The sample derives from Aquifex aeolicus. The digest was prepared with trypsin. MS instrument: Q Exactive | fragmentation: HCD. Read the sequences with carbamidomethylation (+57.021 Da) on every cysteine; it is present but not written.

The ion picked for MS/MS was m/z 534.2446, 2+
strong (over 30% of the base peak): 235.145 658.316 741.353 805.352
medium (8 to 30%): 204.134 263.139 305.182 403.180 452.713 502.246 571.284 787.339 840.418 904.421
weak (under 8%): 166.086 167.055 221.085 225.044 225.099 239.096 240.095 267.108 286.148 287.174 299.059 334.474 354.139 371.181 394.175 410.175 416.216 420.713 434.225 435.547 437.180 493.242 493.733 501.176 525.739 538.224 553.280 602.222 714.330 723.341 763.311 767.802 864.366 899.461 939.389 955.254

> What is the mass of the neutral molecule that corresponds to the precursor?
Result 1066.475 Da; calc: (m/z − 1.00728) × 2.

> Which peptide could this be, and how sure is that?
YVM[Oxidation]SHETGK
Assignment confidence: almost certain

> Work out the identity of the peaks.
- y2, 204.134
- int(SH), 225.099
- a2, 235.145
- b2, 263.139
- int(HE), 267.108
- y5 2+, 286.148
- y3-H2O, 287.174
- y3, 305.182
- int(SHE), 354.139
- y7-CH4SO 2+, 371.181
- y7-H2O 2+, 394.175
- y7 2+, 403.180
- b3, 410.175
- y4-H2O, 416.216
- y8-CH4SO 2+, 420.713
- y4, 434.225
- y8 2+, 452.713
- int(M[Oxidation]SHE), 501.176
- precursor-CH4SO 2+, 502.246
- y5, 571.284
- y6, 658.316
- y7-CH4SO, 741.353
- b6, 763.311
- y7-H2O, 787.339
- y7, 805.352
- y8-CH4SO, 840.418
- y8, 904.421

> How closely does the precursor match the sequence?
Computed m/z 534.2449, giving -0.7 ppm error.